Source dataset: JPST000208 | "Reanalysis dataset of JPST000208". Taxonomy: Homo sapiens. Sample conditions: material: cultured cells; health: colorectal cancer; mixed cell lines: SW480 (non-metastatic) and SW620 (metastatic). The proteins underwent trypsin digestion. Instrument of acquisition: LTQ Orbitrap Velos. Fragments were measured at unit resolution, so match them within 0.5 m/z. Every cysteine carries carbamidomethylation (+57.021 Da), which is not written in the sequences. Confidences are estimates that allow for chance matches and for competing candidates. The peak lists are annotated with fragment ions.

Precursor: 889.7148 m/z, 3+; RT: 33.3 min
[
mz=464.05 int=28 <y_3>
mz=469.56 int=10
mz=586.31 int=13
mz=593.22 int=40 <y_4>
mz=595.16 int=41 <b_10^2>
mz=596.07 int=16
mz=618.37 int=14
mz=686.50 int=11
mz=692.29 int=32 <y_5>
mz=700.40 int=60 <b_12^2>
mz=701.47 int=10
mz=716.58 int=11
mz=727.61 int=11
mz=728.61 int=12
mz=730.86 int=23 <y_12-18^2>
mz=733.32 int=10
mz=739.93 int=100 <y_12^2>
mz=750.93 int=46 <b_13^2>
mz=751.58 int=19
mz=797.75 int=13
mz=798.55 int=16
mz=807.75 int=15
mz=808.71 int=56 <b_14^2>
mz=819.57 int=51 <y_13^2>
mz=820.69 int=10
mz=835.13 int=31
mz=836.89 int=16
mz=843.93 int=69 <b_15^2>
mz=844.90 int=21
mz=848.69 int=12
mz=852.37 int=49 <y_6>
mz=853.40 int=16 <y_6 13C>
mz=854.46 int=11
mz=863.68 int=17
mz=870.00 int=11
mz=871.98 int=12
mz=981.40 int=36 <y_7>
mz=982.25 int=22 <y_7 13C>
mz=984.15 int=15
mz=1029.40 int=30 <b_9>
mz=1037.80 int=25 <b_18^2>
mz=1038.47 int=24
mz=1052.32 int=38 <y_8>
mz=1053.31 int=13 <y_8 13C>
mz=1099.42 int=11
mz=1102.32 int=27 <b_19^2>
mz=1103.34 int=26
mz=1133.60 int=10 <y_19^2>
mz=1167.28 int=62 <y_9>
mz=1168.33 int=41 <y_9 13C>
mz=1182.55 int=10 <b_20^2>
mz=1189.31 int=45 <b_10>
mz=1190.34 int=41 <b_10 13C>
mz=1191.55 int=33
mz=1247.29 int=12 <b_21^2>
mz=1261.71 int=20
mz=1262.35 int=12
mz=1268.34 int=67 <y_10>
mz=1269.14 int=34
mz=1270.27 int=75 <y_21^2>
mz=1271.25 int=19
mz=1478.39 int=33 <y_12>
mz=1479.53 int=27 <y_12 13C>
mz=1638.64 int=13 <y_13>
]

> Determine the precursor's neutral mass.
It comes to 2666.123 Da, via (m/z − 1.00728) × 3.

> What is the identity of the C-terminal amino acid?
Arginine, i.e. R.

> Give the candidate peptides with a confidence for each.
KCLSTHACACPLTDAECVECER
Posterior probability: 0.99

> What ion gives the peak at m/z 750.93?
m/z 750.93, ion b_13^2, the first 13 residues (KCLSTHACACPLT), charge 2+.

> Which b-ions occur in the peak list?
b9, b10, b12, b13, b14, b15, b18, b19, b20 and b21.

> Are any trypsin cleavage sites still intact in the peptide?
Yes, 1; the enzyme did not cut after K1.